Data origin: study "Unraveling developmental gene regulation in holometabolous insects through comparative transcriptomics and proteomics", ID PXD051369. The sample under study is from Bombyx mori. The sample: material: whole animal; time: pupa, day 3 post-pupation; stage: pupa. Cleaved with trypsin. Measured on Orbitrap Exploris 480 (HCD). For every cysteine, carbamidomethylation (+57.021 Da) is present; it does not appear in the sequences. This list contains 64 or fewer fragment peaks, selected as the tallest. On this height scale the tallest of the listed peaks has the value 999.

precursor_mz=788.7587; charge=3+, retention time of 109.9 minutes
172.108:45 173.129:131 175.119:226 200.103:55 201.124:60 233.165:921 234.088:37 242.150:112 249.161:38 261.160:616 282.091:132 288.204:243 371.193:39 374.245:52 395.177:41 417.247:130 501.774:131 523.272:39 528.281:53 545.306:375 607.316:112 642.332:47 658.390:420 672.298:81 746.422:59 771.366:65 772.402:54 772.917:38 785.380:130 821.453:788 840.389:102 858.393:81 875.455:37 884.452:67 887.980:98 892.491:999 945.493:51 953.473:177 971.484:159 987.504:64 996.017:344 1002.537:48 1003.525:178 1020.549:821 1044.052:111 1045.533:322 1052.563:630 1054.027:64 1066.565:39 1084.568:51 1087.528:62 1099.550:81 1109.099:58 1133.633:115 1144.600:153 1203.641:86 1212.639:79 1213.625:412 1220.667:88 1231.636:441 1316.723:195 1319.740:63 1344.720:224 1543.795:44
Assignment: FLITDRPSDVSIQAYLQELR
Certainty: near certain, 99%
Precursor error: +2.4 ppm | Cleavages seen: 17 of 19 | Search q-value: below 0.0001 | Protein: Uncharacterized protein (A0A8R2QU40) | Position in protein: 20-39 | Species: Bombyx mori | Precursor neutral mass: 2363.254 Da | Order taken from the database: P7-D9
Explained peaks: 172.108 (internal QA-CO), 173.129 (internal SI-CO), 175.119 (y1), 200.103 (internal QA), 201.124 (internal SI), 233.165 (a2), 242.150 (internal IQ), 261.160 (b2), 288.204 (y2), 371.193 (internal LQE), 374.245 (b3), 417.247 (y3), 501.774 (y8-H2O^2+), 523.272 (b9^2+), 528.281 (y4-NH3), 545.306 (y4), 607.316 (b11-H2O^2+), 658.390 (y5), 746.422 (b6), 821.453 (y6), 887.980 (y15^2+), 892.491 (y7), 945.493 (y16^2+), 987.504 (y17-NH3^2+), 996.017 (y17^2+), 1002.537 (y8-H2O), 1003.525 (y8-NH3), 1020.549 (y8), 1044.052 (y18-NH3^2+), 1045.533 (b9), 1052.563 (y18^2+), 1109.099 (y19^2+), 1133.633 (y9), 1144.600 (b10), 1203.641 (y10-NH3), 1213.625 (b11-H2O), 1220.667 (y10), 1231.636 (b11), 1316.723 (a12), 1319.740 (y11), 1344.720 (b12)